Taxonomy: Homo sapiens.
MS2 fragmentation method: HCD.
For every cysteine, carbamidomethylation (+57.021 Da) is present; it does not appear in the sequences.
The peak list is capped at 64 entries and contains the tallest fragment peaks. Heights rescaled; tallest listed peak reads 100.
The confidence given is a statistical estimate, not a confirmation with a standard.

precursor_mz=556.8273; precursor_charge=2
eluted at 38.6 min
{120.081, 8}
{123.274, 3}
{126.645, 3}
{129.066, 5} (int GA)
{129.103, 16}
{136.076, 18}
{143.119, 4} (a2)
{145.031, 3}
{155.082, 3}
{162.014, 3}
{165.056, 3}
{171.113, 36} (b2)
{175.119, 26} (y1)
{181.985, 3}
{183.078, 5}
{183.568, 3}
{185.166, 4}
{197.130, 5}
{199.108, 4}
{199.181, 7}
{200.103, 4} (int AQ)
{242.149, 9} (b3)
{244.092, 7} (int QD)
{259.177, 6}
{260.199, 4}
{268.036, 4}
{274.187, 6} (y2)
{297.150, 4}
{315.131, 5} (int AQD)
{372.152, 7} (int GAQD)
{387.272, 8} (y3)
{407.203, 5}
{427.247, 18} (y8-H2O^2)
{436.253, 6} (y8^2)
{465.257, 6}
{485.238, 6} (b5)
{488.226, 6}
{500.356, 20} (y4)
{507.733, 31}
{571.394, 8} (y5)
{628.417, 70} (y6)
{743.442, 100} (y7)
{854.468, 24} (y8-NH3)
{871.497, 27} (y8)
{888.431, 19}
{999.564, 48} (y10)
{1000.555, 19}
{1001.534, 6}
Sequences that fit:
#1 LGAQDGALLVR [near certain, 99%]
PTMs: none | Mass error: +4.6 ppm | Intensity explained: 69% | Cleavages seen: 10 of 10 | Organism: Homo sapiens | Observed mass: 1111.640 Da | Order not fixed by the main ion series: none